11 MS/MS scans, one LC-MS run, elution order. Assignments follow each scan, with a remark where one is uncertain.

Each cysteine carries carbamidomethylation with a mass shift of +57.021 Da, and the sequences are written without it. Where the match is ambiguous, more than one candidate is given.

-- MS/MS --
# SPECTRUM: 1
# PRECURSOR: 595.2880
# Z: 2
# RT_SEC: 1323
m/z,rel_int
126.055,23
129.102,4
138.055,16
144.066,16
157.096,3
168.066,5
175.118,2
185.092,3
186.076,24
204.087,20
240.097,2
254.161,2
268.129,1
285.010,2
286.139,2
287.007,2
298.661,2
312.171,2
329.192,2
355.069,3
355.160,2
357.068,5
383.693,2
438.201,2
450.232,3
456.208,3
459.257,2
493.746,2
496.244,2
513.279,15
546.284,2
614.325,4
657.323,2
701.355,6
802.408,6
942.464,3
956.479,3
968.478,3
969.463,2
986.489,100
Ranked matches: {"SPTSTPSPGR, carrying O-linked sugar of composition HexNAc1 (+203.079 Da) at an undetermined site": 0.90}
Matched peaks:
  986.489 Y0
  186.076 ox HexNAc-H2O
  204.087 ox HexNAc
  138.055 ox HexNAc fragment
  144.066 ox HexNAc fragment
  513.279 y5
  802.408 y8
  701.355 y7
  168.066 ox HexNAc-2H2O
  614.325 y6
  185.092 b2
  456.208 b5-H2O
  450.232 y9 2+
  157.096 a2
  493.746 Y0 2+
  175.118 y1
  496.244 y5-NH3
  286.139 b3
  355.160 b4-H2O
  329.192 y3
  298.661 y6-H2O 2+
  312.171 y3-NH3
  268.129 b3-H2O

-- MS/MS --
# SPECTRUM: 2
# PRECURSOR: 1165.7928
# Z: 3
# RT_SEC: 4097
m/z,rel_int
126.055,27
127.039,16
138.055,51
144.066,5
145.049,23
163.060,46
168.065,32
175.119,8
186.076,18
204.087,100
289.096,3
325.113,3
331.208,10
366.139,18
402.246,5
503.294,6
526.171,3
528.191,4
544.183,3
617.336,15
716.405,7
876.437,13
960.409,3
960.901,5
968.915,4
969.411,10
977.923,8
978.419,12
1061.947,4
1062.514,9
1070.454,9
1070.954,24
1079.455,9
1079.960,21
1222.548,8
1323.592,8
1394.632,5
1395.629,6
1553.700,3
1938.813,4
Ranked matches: {"QCN(+1540.53)GTATCWCVNTAGVR": 0.90}
Mass error: +1.0 ppm
Organism: Mus musculus
Matched peaks:
  204.087 ox HexNAc
  138.055 ox HexNAc fragment
  168.065 ox HexNAc-2H2O
  1079.960 Y1 2+ isotope
  186.076 ox HexNAc-H2O
  366.139 ox HexHexNAc
  617.336 y6
  876.437 y8
  978.419 Y0 2+ isotope
  331.208 y3
  1062.514 y9
  1079.455 Y1 2+
  1323.592 y11
  1222.548 y10
  175.119 y1
  977.923 Y0 2+
  716.405 y7
  1395.629 y12 isotope
  503.294 y5
  1394.632 y12
  144.066 ox HexNAc fragment
  402.246 y4
  528.191 ox Hex2HexNAc
  289.096 b2
  544.183 b5-NH3

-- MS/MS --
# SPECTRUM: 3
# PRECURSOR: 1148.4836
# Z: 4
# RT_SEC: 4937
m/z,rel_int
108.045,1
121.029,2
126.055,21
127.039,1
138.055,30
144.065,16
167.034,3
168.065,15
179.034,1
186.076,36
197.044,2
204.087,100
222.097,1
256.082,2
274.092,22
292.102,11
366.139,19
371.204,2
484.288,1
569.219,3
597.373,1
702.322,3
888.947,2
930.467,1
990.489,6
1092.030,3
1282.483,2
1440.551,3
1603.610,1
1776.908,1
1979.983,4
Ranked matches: {"FTCN(+2814.01)QTTDVIIIHSK": 0.90}
Mass error: +1.5 ppm
Organism: Mus musculus
Matched peaks:
  204.087 ox HexNAc
  186.076 ox HexNAc-H2O
  138.055 ox HexNAc fragment
  274.092 ox NeuAc-H2O
  366.139 ox HexHexNAc
  144.065 ox HexNAc fragment
  168.065 ox HexNAc-2H2O
  292.102 ox NeuAc
  990.489 Y1 2+
  1979.983 Y1
  1092.030 Y2 2+
  888.947 Y0 2+
  371.204 y3
  484.288 y4
  597.373 y5
  1776.908 Y0

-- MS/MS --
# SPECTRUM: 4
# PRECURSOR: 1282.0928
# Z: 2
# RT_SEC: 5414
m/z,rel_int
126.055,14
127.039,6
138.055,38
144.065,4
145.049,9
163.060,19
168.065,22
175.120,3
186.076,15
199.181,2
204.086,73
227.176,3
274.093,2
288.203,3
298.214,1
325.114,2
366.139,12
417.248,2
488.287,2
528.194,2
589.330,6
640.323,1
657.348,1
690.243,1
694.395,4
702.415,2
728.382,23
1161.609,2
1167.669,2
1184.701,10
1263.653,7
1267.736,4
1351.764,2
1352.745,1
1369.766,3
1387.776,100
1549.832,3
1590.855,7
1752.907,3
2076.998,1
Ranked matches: {"LLAAN(+1378.48)ITAELR": 0.90}
Mass error: +1.1 ppm
Organism: Mus musculus
Matched peaks:
  1387.776 Y1
  204.086 ox HexNAc
  138.055 ox HexNAc fragment
  168.065 ox HexNAc-2H2O
  186.076 ox HexNAc-H2O
  366.139 ox HexHexNAc
  1184.701 Y0
  1590.855 Y2
  589.330 y5
  144.065 ox HexNAc fragment
  694.395 Y1 2+
  1752.907 Y3
  175.120 y1
  227.176 b2
  288.203 y2
  528.194 ox Hex2HexNAc
  199.181 a2
  488.287 y4
  702.415 y6
  417.248 y3
  2076.998 Y5
  298.214 b3

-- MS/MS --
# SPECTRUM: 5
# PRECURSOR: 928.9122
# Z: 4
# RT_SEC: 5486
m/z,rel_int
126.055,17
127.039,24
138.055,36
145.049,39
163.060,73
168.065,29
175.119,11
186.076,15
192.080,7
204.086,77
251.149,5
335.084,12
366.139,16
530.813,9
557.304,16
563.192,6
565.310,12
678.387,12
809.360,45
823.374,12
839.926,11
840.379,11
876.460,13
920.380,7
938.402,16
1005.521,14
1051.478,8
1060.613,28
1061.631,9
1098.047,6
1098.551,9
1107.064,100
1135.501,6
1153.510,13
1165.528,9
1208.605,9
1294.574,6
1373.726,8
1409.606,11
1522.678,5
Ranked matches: {"HLN(+1702.58)ASNPSEPATIIFTAAR": 0.90}
Mass error: +1.4 ppm
Organism: Mus musculus
Matched peaks:
  1107.064 Y1 2+
  204.086 ox HexNAc
  138.055 ox HexNAc fragment
  168.065 ox HexNAc-2H2O
  1060.613 y10
  366.139 ox HexHexNAc
  186.076 ox HexNAc-H2O
  1005.521 Y0 2+
  678.387 y6
  565.310 y5
  175.119 y1
  530.813 y10 2+
  1208.605 Y2 2+
  1373.726 y13
  251.149 b2

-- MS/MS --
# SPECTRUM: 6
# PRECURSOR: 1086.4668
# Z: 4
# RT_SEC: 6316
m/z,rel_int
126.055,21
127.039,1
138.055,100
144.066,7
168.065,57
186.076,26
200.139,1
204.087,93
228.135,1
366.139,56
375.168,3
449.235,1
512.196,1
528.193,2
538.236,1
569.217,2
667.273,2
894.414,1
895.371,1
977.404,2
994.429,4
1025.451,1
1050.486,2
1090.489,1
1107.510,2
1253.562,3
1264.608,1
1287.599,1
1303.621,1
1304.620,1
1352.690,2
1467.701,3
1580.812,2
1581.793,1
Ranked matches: no confident match

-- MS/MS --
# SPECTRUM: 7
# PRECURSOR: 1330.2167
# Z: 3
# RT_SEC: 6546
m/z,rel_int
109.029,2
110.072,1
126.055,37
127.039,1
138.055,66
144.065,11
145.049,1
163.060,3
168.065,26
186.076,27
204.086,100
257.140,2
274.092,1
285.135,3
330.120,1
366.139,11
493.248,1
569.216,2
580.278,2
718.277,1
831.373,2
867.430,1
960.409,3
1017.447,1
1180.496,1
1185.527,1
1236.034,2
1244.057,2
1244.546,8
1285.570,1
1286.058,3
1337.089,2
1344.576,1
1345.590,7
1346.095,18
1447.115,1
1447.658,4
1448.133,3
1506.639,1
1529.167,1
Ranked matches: {"HFCLCLEGYYYN(+1501.56)SSLSSCVK": 0.90}
Mass error: +0.6 ppm
Organism: Mus musculus
Matched peaks:
  204.086 ox HexNAc
  138.055 ox HexNAc fragment
  186.076 ox HexNAc-H2O
  168.065 ox HexNAc-2H2O
  1346.095 Y1 2+ isotope
  144.065 ox HexNAc fragment
  366.139 ox HexHexNAc
  1345.590 Y1 2+
  285.135 b2
  960.409 b7
  1244.057 Y0 2+
  580.278 y5
  831.373 b6
  257.140 a2
  1180.496 b9
  867.430 y8
  493.248 y4
  718.277 b5
  1017.447 b8
  110.072 imm H
  1447.115 Y2 2+
  1506.639 b11

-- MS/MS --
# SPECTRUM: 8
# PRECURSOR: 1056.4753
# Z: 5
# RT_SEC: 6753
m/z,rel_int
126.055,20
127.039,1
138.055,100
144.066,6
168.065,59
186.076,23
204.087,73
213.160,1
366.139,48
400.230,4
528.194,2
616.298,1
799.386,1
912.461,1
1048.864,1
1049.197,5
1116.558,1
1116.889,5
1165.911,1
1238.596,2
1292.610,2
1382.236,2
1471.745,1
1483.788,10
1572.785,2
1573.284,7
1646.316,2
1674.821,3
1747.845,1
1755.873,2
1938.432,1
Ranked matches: unknown

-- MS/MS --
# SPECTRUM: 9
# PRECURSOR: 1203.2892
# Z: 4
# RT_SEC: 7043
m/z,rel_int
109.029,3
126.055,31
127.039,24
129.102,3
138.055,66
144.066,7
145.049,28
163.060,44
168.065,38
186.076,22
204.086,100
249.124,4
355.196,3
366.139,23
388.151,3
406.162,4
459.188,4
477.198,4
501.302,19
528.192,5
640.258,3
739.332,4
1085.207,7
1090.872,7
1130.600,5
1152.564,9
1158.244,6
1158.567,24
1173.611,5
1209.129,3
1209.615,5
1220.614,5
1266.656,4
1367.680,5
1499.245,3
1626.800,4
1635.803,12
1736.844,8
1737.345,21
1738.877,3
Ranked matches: unassigned

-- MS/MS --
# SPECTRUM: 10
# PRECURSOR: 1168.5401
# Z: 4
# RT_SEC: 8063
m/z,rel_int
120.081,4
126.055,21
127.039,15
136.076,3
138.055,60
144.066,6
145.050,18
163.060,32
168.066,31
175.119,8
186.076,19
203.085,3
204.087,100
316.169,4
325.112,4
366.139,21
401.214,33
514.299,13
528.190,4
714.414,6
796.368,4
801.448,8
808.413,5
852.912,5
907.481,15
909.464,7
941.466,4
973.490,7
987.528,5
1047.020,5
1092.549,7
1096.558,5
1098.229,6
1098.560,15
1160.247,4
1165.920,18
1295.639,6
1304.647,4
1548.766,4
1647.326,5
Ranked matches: {"AMLLNQHVPM(+15.99)ESSHLLQFVN(+1378.48)WSSLLPER": 0.90}
Mass error: +0.5 ppm
Organism: Mus musculus
Matched peaks:
  204.087 ox HexNAc
  138.055 ox HexNAc fragment
  401.214 y3
  168.066 ox HexNAc-2H2O
  366.139 ox HexHexNAc
  186.076 ox HexNAc-H2O
  1165.920 Y1 3+
  1098.560 Y0 3+ isotope
  907.481 b8
  514.299 y4
  175.119 y1
  801.448 y7
  973.490 b17 2+
  909.464 b16 2+
  1098.229 Y0 3+
  714.414 y6
  144.066 ox HexNAc fragment
  808.413 b7
  852.912 b15 2+
  1096.558 b19 2+
  987.528 y8
  1047.020 b18 2+
  316.169 b3
  528.190 ox Hex2HexNAc
  796.368 b14 2+
  120.081 imm F
  203.085 b2

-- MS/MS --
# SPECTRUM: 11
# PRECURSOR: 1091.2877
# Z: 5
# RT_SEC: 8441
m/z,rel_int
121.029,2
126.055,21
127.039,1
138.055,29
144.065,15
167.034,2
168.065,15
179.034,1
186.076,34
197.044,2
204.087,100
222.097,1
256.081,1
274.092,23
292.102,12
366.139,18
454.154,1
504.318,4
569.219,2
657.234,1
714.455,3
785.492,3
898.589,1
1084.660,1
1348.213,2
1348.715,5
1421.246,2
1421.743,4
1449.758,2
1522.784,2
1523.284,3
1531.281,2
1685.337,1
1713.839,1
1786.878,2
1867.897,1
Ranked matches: {"SN(+2960.07)VTRPSEFNYIWIAPIPFLK": 0.90}
Mass error: +1.3 ppm
Organism: Mus musculus
Matched peaks:
  204.087 ox HexNAc
  186.076 ox HexNAc-H2O
  138.055 ox HexNAc fragment
  274.092 ox NeuAc-H2O
  366.139 ox HexHexNAc
  168.065 ox HexNAc-2H2O
  144.065 ox HexNAc fragment
  292.102 ox NeuAc
  1348.715 Y1 2+ isotope
  504.318 y4
  1421.743 Y1+Fuc 2+ isotope
  714.455 y6
  1523.284 Y2+Fuc 2+ isotope
  785.492 y7
  1348.213 Y1 2+
  1421.246 Y1+Fuc 2+
  1449.758 Y2 2+
  1522.784 Y2+Fuc 2+
  1084.660 y9
  657.234 ox HexHexNAcNeuAc

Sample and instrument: In terms of species, the sample is from Mus musculus. Conditions of this sample: genotype: wild type; material: intestine; extract: integral membrane fraction (carbonate-extracted); time: adult. Protease for the digest: trypsin.